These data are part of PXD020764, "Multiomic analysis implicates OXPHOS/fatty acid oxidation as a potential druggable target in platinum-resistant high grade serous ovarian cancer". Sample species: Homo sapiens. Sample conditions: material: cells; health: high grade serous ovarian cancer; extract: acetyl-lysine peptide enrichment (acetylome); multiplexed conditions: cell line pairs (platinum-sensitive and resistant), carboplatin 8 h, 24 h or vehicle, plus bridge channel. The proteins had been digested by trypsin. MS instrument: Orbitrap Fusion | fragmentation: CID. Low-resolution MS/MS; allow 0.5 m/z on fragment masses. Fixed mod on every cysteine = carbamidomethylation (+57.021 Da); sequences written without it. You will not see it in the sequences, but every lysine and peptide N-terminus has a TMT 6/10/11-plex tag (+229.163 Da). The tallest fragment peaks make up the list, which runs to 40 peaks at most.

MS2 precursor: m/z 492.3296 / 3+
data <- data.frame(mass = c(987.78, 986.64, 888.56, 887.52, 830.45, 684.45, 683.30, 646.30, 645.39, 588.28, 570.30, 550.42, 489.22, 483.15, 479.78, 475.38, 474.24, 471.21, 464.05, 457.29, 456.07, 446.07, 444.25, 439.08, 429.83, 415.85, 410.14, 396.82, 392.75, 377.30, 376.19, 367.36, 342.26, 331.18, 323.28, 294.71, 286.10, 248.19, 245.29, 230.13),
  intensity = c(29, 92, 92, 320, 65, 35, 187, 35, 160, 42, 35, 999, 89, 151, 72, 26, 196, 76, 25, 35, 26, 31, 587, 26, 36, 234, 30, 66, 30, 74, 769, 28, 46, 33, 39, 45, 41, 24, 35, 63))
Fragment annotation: 376.19 is y1 +K, 489.22 is y2 +I, 245.29 is y2++, 588.28 is y3 +V, 294.71 is y3++, 645.39 is y4 +G, 323.28 is y4++, 396.82 is y5++ +F, 683.30 is b4, 342.26 is b4++, 830.45 is b5 +F, 415.85 is b5++, 887.52 is b6 +G, 444.25 is b6++, 986.64 is b7 +V, 550.42 is b8++ +I, 377.30 is y1 isotope, 646.30 is y4 isotope, 684.45 is b4 isotope, 888.56 is b6 isotope, 987.78 is b7 isotope
Possible sequences:
1. ILNIFGVIK (99%)
Mods: only the fixed ones
Molecular formula: C66[13C]8H125N13[15N]2O15
Precursor mass error: -1.3 ppm
Matched intensity: 80%
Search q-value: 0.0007
Source protein: Transferrin receptor protein 1 (TFRC, P02786)
Species: Homo sapiens